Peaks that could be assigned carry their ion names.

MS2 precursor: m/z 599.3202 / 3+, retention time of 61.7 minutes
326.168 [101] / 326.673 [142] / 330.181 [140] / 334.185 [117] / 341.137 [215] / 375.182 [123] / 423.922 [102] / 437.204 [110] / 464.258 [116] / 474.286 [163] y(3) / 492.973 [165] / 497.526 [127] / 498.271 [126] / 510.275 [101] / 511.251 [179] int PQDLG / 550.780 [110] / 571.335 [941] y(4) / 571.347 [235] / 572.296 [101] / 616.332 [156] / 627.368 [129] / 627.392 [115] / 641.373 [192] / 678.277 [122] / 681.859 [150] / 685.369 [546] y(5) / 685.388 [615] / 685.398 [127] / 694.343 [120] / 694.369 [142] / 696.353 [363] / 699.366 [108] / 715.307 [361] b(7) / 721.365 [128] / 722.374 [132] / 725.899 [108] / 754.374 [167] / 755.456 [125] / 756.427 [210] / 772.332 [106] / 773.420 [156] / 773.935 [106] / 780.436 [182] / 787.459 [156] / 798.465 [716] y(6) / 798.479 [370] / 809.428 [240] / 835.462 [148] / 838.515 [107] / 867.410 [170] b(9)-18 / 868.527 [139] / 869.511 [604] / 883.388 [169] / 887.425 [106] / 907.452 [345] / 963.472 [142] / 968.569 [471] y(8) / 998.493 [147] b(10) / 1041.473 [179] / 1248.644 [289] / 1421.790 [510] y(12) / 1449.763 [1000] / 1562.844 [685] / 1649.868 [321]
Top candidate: AAMTPQDLGLLNPWLR 90%
PTMs: none; Theoretical neutral mass: 1794.9451 Da; Explained intensity: 28%; Bond coverage: 7 of 15; From protein: Carbonic anhydrase (D1631_01990, A0A3M7LFR2); Position in protein: 107-122; Protein's organism: Chryseobacterium nematophagum; Residues whose order the peaks leave open: A1-T4, P5-D7, G9-L10, W14-R16

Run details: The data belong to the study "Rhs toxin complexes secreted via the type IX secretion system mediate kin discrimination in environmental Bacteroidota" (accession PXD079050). The origin of the sample is Chryseobacterium nematophagum. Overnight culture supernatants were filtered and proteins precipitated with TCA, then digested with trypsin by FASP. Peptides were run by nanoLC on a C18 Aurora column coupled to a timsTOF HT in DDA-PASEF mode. Sample conditions: material: culture supernatant (secreted proteins); time: overnight culture; extract: TCA precipitation. For digestion, trypsin was used. Acquisition was done on timsTOF HT.